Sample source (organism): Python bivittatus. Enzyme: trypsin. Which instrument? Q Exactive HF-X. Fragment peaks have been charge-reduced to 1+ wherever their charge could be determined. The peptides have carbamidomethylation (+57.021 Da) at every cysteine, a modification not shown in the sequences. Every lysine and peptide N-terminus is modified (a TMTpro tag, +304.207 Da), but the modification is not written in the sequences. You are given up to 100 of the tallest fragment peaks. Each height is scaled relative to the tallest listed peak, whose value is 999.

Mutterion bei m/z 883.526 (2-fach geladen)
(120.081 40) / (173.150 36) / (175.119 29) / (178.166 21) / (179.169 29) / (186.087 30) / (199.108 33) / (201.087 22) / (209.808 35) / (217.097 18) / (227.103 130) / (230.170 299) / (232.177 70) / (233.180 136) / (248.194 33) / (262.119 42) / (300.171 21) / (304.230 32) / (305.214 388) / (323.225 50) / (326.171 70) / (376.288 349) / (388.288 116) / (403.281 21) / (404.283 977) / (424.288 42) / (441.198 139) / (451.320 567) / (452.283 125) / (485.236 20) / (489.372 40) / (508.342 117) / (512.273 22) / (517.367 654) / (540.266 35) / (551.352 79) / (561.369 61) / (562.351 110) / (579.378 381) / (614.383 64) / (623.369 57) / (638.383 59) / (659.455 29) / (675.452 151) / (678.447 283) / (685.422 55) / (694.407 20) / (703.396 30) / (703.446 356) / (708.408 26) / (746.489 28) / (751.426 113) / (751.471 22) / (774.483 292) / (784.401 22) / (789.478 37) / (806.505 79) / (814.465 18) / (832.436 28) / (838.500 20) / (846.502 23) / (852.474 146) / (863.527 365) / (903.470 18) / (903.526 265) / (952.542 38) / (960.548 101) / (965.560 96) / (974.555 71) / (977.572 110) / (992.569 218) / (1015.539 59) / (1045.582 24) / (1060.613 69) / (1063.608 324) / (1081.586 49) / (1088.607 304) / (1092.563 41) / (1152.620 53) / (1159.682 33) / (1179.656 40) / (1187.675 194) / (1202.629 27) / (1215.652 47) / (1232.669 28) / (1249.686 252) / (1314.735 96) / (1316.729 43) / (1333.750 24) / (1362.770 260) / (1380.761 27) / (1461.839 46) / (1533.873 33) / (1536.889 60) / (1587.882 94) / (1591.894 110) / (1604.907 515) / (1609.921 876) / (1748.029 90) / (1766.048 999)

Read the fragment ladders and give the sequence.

Neutral mass 1765.037 Da (precursor m/z 883.526, 2+).

Reading from the C-terminal end, the y series starts at water plus a proton (19.018):
y1 451.320: +432.302 = K(+304.21)
y2 579.378: +128.058 = Q
y3 678.447: +99.069 = V
y4 806.505: +128.058 = Q
y5 863.527: +57.022 = G
y6 992.569: +129.042 = E
y7 1063.608: +71.039 = A
y8 1249.686: +186.078 = W
y9 1362.770: +113.084 = L/I
Interval from the last y ion to the full peptide (MH+): 403.27 = V with the terminal +304.21

Reading the b ions from the N-terminus, with a proton (1.007) as the start:
b1 404.283: +403.276 = V with the terminal +304.21
b2 517.367: +113.084 = L/I
b3 703.446: +186.079 = W
b4 774.483: +71.037 = A
b5 903.526: +129.043 = E
b6 960.548: +57.022 = G
b7 1088.607: +128.059 = Q
b8 1187.675: +99.068 = V
From the last b ion to the whole peptide (MH+ - H2O): 560.36 = a gap that could be K(+304.21) + Q

With a calculated mass of 1765.038 Da, VLWAEGQVQK is the matched peptide. The mass differences alone cannot distinguish L from I.

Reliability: 99%
Peaks accounted for: 186.087 (int(GQ)), 201.087 (int(AE)), 300.171 (int(LW)), 305.214 (tag ion), 376.288 (a(1)+), 404.283 (b(1)+), 451.320 (y(1)+), 489.372 (a(2)+), 517.367 (b(2)+), 561.369 (y(2)-H2O+), 562.351 (y(2)-NH3+), 579.378 (y(2)+), 675.452 (a(3)+), 678.447 (y(3)+), 703.446 (b(3)+), 746.489 (a(4)+), 774.483 (b(4)+), 789.478 (y(4)-NH3+), 806.505 (y(4)+), 846.502 (y(5)-NH3+), 863.527 (y(5)+), 903.526 (b(5)+), 960.548 (b(6)+), 974.555 (y(6)-H2O+), 992.569 (y(6)+), 1060.613 (a(7)+), 1063.608 (y(7)+), 1088.607 (b(7)+), 1159.682 (a(8)+), 1187.675 (b(8)+), 1232.669 (y(8)-NH3+), 1249.686 (y(8)+), 1362.770 (y(9)+), 1766.048 (parent+)